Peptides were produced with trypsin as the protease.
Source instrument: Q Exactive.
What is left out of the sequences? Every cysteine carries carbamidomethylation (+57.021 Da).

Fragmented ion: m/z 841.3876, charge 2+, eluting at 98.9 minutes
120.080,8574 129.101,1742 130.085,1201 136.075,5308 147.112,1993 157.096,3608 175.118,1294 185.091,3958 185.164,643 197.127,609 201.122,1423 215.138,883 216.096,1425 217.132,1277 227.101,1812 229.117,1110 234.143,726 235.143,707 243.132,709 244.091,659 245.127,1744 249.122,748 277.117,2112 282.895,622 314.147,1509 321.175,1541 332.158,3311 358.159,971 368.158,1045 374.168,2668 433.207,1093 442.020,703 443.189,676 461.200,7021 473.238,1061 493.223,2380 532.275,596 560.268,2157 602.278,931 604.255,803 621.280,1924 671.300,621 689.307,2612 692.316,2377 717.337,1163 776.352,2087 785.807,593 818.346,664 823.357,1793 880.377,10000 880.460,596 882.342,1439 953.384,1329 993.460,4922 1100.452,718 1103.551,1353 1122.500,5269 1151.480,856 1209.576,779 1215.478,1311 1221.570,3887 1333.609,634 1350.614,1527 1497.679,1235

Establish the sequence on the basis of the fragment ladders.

The precursor m/z of 841.3876 at charge 2+ translates to a neutral mass of 1680.761 Da.

Here is the y series, read from the C-terminus and starting from water plus a proton (19.018):
y1 147.112: +128.094 = K
y2 234.143: +87.031 = S
y3 321.175: +87.032 = S
y5 493.223: +172.048 = possibly D + G
y6 621.280: +128.057 = Q
y7 692.316: +71.036 = A
y8 823.357: +131.041 = M
y9 880.377: +57.020 = G
y10 993.460: +113.083 = L/I
y11 1122.500: +129.040 = E
y12 1221.570: +99.070 = V
y13 1350.614: +129.044 = E
y14 1497.679: +147.065 = F
MH+ - last y ion: 184.09 = possibly P + S

Stepping through the b ions from the N-terminus, beginning from a proton (1.007):
b2 185.091: +184.084 = possibly P + S
b3 332.158: +147.067 = F
b4 461.200: +129.042 = E
b5 560.268: +99.068 = V
b6 689.307: +129.039 = E

These singly charged ions give only part of the sequence: [gap 184.084]FEVELGMAQ[gap 172.048]SSK. Mass does not tell L from I, so L stands for either.

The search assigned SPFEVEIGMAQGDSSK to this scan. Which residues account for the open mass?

SP weighs 184.085, for the gap of 184.084.
GD weighs 172.048, for the gap of 172.048.
Peptide mass: 1680.767 Da (calculated).

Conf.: very high, 99%
Ion assignments: 147.11 -> y1; 234.14 -> y2; 321.18 -> y3; 493.22 -> y5; 621.28 -> y6; 692.32 -> y7; 823.36 -> y8; 880.38 -> y9; 993.46 -> y10; 1122.50 -> y11; 1221.57 -> y12; 1350.61 -> y13; 1497.68 -> y14; 185.09 -> b2; 332.16 -> b3; 461.20 -> b4; 560.27 -> b5; 689.31 -> b6; 129.10 -> y1-H2O; 130.09 -> y1-NH3; 604.26 -> y6-NH3; 602.28 -> y12-H2O++; 314.15 -> b3-H2O; 443.19 -> b4-H2O; 671.30 -> b6-H2O; 157.10 -> a2; 433.21 -> a4; 532.28 -> a5; 201.12 -> internal EV-CO; 215.14 -> internal EI-CO; 217.13 -> internal PF-CO; 229.12 -> internal EV; 243.13 -> internal EI; 245.13 -> internal PF; 249.12 -> internal FE-CO; 277.12 -> internal FE; 358.16 -> internal EVE; 374.17 -> internal PFE; 473.24 -> internal PFEV; 120.08 -> immonium F
Probably mixed in: FGYVDFASEEDM[Oxidation]QK (2+, m/z 841.36): 368.16 -> b3; 882.34 -> y7; 953.38 -> y8; 1100.45 -> y9; 1215.48 -> y10